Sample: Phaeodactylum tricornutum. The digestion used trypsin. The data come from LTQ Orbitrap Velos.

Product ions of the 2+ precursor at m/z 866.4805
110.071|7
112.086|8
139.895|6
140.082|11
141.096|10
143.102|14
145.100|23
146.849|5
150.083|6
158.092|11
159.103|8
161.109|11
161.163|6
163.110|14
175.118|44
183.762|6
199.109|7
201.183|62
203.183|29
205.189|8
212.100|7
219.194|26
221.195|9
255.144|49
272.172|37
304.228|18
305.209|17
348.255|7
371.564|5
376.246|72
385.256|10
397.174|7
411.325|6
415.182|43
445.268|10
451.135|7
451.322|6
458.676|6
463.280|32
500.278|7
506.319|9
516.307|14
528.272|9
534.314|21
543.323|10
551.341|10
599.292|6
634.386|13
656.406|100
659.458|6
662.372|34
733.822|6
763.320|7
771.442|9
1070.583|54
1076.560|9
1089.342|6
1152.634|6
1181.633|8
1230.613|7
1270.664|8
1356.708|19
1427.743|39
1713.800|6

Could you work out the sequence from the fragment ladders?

Neutral mass 1730.946 Da (precursor m/z 866.4805, 2+).

For the y series, read from the C-terminus and start from water plus a proton (19.018):
y1 175.118: +156.100 = R
y2 272.172: +97.054 = P
y3 385.256: +113.084 = L/I
y5 543.323: +158.067 = a gap that could be A + S, or G + T
y6 656.406: +113.083 = L/I
y7 771.442: +115.036 = D
y(n) 1070.583: +299.141 = an unresolved gap
y(n) 1356.708: +286.125 = an unresolved gap
From the end of the y ladder to the whole peptide (MH+): 375.25 = A with the terminal +304.21

b ions, from the N-terminus, starting at a proton (1.007):
b1 376.246: +375.239 = A with the terminal +304.21
b2 463.280: +87.034 = S
b3 534.314: +71.034 = A
b4 662.372: +128.058 = Q
b(n) 1076.560: +414.188 = an unresolved gap

Sequence with mass gaps: (+304.21)-ASAQ[299.141]DL[158.067]LPR. Leu and Ile weigh the same, so both are written L.

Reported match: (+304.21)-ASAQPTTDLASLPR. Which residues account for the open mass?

PTT accounts for the 299.141 gap (calc. 299.148).
AS accounts for the 158.067 gap (calc. 158.069).
Total: 1730.947 Da calculated, 1730.946 Da from the precursor.

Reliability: 99%
Ion assignments:
* 175.12 = y1
* 272.17 = y2
* 385.26 = y3
* 543.32 = y5
* 656.41 = y6
* 771.44 = y7
* 1070.58 = y10
* 1356.71 = y13
* 376.25 = b1
* 463.28 = b2
* 534.31 = b3
* 662.37 = b4
* 1076.56 = b8
* 158.09 = y1-NH3
* 255.14 = y2-NH3
* 1181.63 = y11-NH3
* 445.27 = b2-H2O
* 516.31 = b3-H2O
* 348.26 = a1
* 506.32 = a3
* 199.11 = internal PT
* 415.18 = internal PTTD
* 112.09 = imm R-NH3
* 305.21 = cleaved tag